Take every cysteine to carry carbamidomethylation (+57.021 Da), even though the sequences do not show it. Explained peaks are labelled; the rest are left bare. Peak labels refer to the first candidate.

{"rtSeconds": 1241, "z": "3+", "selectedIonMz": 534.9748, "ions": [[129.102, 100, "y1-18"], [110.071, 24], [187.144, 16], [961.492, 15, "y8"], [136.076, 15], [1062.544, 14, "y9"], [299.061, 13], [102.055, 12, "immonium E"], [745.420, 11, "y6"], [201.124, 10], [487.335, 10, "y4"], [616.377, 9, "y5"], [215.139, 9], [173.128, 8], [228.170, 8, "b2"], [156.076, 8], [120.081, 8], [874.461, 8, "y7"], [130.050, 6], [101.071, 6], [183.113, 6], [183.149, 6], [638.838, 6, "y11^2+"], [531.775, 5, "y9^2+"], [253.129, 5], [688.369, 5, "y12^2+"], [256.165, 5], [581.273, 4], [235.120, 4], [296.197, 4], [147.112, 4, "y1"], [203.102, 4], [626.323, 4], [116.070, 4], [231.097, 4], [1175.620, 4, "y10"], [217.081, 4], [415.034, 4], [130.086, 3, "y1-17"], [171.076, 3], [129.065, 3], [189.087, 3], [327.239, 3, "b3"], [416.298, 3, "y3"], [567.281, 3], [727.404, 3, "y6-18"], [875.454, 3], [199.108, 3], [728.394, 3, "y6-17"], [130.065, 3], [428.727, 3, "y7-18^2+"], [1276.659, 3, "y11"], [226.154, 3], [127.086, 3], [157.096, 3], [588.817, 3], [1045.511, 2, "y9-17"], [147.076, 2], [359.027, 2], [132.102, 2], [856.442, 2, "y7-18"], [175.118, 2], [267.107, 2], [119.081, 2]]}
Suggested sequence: VKVTLTSEEEARLK, 0.99
Matched intensity: 51% | Protein match: L-lactate dehydrogenase A chain (LDHA, P00338) | Precursor neutral mass: 1601.903 Da | Residues whose order the peaks leave open: V1-K2, R12-L13

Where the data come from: organism=Homo sapiens. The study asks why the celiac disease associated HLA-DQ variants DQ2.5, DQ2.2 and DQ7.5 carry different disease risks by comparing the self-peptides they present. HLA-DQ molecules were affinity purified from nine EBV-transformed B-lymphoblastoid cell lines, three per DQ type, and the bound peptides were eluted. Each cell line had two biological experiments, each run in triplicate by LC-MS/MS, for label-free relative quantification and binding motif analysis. Sample conditions: strain: EBV-transformed B-lymphoblastoid cell line; material: cells; medium: RPMI with 10% fetal calf serum; extract: HLA-DQ bound peptides, anti-DQ affinity purification and acid elution; method: nano-LC C18, Q Exactive data-dependent acquisition, positive mode. Fragmentation by HCD.